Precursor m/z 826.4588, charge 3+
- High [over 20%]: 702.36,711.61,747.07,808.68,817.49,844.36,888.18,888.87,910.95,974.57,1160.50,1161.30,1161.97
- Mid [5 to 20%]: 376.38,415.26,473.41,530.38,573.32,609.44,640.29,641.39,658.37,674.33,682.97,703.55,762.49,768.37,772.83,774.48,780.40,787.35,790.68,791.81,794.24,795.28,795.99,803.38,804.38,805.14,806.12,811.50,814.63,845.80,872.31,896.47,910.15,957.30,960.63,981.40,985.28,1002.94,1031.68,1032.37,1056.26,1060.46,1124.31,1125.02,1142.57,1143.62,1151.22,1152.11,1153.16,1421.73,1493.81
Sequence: no peptide assigned
Measured neutral mass: 2476.355 Da

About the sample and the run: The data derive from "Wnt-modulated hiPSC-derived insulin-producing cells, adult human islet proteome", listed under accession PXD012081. Species: Homo sapiens. The sample: run type: fraction series; material: hiPSC-derived pancreatic endocrine cells and adult pancreatic islets (mixed in TMT pool); extract: basic pH reversed-phase peptide fraction. The digestion used trypsin. Acquisition: CID on Orbitrap Fusion. Fragment m/z values are accurate only to about 0.5.